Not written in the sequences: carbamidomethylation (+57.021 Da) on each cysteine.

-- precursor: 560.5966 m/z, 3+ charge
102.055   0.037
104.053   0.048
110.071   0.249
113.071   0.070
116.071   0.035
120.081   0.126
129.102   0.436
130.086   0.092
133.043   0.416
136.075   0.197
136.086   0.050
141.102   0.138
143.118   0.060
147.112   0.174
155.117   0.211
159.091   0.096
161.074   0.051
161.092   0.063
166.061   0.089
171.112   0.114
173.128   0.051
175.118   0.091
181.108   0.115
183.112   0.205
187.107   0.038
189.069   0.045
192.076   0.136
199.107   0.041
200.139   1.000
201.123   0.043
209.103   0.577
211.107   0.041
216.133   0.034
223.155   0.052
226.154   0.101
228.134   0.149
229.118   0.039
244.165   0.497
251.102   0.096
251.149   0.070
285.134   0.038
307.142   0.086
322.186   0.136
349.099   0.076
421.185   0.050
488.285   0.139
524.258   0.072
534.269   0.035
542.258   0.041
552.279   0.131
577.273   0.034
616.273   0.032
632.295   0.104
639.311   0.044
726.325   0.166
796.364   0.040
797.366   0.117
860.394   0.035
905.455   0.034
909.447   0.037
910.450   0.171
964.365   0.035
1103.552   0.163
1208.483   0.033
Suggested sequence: NIGMCPTCKEPFPK isolated at M+1, 90%
Modifications: only the fixed ones; Elemental formula: C72H115N19O21S3; Calculated mass: 1677.7677 Da; Explained intensity: 49%; Cleavages seen: 7 of 13
Peak labels: [(147.112, "y1"), (244.165, "y2"), (488.285, "y4"), (905.455, "y7"), (1103.552, "y9"), (552.279, "y9^2"), (632.295, "y10^2"), (726.325, "y12^2"), (228.134, "b2"), (129.102, "y1-H2O"), (130.086, "y1-NH3"), (226.154, "y2-H2O"), (211.107, "b2-NH3"), (200.139, "a2"), (349.099, "internal-GMC"), (616.273, "internal-PTCKE"), (102.055, "immonium E"), (104.053, "immonium M"), (120.081, "immonium F"), (133.043, "immonium C(cam)")]

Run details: Source species: Homo sapiens. Experimental condition: method: strong cation exchange fractionation; extract: strong cation exchange peptide fraction; fraction: SCX fraction X. The peptides come from proteins digested with trypsin. Ions fragmented via HCD.